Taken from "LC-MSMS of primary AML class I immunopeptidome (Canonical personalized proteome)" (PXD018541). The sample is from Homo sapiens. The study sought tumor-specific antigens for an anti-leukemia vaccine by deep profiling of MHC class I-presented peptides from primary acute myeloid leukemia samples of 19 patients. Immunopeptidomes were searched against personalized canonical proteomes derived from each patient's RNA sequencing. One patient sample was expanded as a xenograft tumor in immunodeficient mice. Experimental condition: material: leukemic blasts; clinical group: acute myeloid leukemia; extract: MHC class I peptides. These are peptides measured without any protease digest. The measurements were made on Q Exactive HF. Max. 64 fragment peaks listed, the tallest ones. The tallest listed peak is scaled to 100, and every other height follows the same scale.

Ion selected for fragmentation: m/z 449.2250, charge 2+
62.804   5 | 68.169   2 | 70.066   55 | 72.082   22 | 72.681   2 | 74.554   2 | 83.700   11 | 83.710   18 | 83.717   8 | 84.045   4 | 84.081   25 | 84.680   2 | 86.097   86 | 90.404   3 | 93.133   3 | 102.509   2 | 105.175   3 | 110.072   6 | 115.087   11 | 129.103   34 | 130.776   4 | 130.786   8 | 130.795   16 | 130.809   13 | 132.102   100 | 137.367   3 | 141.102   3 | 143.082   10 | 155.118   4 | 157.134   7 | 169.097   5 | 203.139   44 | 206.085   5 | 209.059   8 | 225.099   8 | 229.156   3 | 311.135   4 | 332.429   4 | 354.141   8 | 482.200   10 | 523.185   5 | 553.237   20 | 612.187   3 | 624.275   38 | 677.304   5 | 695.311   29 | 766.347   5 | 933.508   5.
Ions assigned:
| m/z | ion |
|---|---|
| 84.05 | immonium E-H2O |
| 86.10 | immonium L/I |
| 110.07 | immonium H |
| 115.09 | internal-AA-CO |
| 132.10 | y1 |
| 143.08 | internal-AA |
| 203.14 | y2 |
| 225.10 | b2 |
| 354.14 | b3 |
| 482.20 | b4 |
| 553.24 | b5 |
| 624.28 | b6 |
| 677.30 | b7-H2O |
| 695.31 | b7 |
| 766.35 | b8 |
Candidate peptides:
1) SHEQAAAAL [confident, 99%]
Formula: C37H60N12O14 | Precursor mass error: +0.3 ppm | Cleavages seen: 7 of 8 | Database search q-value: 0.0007 | Observed mass: 896.435 Da | Order not shown by the fragments: S1-H2